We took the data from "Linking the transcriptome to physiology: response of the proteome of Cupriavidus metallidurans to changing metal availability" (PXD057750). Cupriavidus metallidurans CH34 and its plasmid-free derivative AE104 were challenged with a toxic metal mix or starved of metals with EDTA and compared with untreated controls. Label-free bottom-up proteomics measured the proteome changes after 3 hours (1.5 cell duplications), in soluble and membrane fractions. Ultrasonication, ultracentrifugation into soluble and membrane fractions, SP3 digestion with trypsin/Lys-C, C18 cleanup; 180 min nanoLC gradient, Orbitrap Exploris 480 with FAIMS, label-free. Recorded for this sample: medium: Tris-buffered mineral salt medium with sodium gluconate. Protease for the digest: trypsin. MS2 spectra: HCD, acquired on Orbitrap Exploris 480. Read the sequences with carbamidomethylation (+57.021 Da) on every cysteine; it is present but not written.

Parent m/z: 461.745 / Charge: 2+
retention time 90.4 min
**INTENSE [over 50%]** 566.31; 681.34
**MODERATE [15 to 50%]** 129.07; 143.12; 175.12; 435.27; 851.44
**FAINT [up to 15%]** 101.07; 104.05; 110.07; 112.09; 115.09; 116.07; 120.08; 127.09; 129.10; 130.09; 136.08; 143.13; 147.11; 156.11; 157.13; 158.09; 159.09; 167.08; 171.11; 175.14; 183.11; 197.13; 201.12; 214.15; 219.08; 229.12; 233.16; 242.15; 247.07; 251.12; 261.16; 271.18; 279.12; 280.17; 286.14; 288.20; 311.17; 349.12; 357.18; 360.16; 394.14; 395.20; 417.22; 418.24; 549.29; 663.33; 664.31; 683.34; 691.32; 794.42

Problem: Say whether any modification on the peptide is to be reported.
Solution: None to report.

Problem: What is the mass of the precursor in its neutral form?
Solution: First m/z − 1.00728, then × 2: 921.475 Da.

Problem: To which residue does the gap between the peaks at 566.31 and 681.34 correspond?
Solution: Difference 115.03, in line with aspartate (D) (residue mass 115.03).

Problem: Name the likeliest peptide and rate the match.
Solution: AGLDMFIR
Conf.: near certain

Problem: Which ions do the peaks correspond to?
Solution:
y1 175.12
y2 288.20
y3 435.27
y4 566.31
y5 681.34
y6 794.42
y7 851.44
b2 129.07
b3 242.15
b4 357.18
y1-17 158.09
y2-17 271.18
y3-17 418.24
y4-17 549.29
y5-18 663.33
y5-17 664.31
y7-18^2+ 417.22
a2 101.07
a3 214.15
int. GL-28 143.12
int. GL 171.11
int. LD-28 201.12
int. DM-28 219.08
int. LD 229.12
int. FI-28 233.16
int. DM 247.07
int. MF-28 251.12
int. FI 261.16
int. MF 279.12
int. GLD 286.14
int. LDM 360.16
int. DMF 394.14
immonium M 104.05
immonium R-17 112.09
immonium F 120.08

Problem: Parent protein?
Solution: Short-chain alcohol dehydrogenases SDR (Rmet_1035, Q1LPK5), residues 166 to 173.

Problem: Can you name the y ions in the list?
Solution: y1, y2, y3, y4, y5, y6 and y7.

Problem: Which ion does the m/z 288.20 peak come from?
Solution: m/z 288.20 represents y2, namely the last 2 residues (IR), charge 1+.